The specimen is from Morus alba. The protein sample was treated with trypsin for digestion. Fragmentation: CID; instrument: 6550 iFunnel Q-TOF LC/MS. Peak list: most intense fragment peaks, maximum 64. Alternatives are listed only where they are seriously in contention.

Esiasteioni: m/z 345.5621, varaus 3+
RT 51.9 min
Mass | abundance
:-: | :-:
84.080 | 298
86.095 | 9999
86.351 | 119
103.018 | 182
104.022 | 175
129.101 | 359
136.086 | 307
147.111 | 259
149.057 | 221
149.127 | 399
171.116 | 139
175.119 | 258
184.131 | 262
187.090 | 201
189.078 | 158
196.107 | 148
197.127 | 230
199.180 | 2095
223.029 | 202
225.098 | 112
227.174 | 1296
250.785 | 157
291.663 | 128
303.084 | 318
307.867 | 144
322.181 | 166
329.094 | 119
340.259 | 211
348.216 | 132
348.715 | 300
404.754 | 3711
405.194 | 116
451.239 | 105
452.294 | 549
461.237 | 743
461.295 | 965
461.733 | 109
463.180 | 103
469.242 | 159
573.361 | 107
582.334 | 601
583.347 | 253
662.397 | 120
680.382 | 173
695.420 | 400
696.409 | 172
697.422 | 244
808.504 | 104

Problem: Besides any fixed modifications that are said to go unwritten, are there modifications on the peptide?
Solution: Nope.

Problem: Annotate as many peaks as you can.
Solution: 84.080 [imm(K-NH3)]; 86.095 [imm(L/I)]; 129.101 [y1-H2O]; 147.111 [y1]; 199.180 [a2]; 227.174 [b2]; 307.867 [y8^3]; 340.259 [b3]; 348.216 [y6^2]; 404.754 [y7^2]; 451.239 [y4-H2O]; 461.295 [y8^2]; 582.334 [y5]; 695.420 [y6]; 808.504 [y7]

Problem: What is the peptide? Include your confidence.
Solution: ILLLLHANK - confident